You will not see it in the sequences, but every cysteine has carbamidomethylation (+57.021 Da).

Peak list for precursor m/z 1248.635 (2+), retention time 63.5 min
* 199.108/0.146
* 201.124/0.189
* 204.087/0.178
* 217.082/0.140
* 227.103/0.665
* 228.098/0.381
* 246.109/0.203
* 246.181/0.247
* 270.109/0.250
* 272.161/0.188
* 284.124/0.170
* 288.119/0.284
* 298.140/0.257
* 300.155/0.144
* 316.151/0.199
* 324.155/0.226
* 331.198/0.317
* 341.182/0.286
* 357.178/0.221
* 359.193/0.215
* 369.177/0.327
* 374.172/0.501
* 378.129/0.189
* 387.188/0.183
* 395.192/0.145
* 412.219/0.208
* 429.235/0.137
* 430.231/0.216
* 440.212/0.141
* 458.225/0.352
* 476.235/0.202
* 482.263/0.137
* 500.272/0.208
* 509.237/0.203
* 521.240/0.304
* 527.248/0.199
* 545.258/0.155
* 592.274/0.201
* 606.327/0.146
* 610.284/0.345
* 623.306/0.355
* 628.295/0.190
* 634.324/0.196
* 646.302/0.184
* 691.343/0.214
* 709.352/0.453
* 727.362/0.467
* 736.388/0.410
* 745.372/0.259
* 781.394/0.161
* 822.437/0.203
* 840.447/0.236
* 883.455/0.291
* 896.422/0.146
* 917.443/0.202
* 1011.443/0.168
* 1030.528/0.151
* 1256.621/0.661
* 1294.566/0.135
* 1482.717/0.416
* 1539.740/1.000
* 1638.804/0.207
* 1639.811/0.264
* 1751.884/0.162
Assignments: int PE-CO 199.108, int TV 201.124, int DT 217.082, int PE 227.103, b3-H2O 228.098, b3 246.109, y2 246.181, int ADT-H2O 270.109, int TGI 272.161, int GPE 284.124, int ADT 288.119, int DTV-H2O 298.140, int IAD 300.155, int DTV 316.151, int PEP 324.155, a4 331.198, b4-H2O 341.182, int GIAD 357.178, b4 359.193, int PEF 374.172, int FDD 378.129, int ADTV 387.188, b5-H2O 412.219, int DTVL 429.235, b5 430.231, y4-H2O 458.225, y4 476.235, int PEFF 521.240, b6-H2O 527.248, b6 545.258, y5 623.306, b7-H2O 628.295, int PEFFL 634.324, b7 646.302, b8-H2O 727.362, y6 736.388, b8 745.372, int PEFFLF 781.394, b9-H2O 840.447, y7 883.455, y8 1030.528, y10 1256.621, y12 1482.717, y13 1539.740, y14 1638.804, y14 isotope 1639.811, y15 1751.884
Possible peptides:
1. STGIADTVLVGPEPEFFLFDDVK | 99%
Calculated monoisotopic mass: 2495.2472 Da; Intensity explained: 79%; Precursor neutral mass: 2495.255 Da

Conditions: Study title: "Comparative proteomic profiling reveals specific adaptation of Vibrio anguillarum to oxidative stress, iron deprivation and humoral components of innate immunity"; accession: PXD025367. The analysed material came from Vibrio anguillarum. Cultures in LB with 2% salt (LBs20) at 25°C harvested at several OD600 values or grown in M9va with salmon serum; pellet and secretome separated, bead homogenization, TCA precipitation, trypsin digestion, nanoLC-MS/MS on Ultimate 3000 with Q Exactive. Protease: trypsin. Setup: Q Exactive, HCD.